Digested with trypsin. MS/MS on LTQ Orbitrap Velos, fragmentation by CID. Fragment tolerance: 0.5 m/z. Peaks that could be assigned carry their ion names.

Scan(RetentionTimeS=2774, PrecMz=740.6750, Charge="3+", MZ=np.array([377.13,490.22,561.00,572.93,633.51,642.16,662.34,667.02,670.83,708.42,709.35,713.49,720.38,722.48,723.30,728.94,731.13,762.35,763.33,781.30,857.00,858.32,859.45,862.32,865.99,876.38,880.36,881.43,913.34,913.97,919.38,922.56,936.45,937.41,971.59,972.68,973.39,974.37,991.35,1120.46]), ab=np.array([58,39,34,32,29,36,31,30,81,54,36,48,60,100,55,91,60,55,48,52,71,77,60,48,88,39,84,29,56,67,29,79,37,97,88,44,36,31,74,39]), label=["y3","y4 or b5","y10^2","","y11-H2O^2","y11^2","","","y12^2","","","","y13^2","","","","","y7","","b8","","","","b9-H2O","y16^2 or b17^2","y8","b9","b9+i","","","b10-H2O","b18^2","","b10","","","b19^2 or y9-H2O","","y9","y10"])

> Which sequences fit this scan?
M(ox)IGATAGYVGYEDNGNTLTEK - firm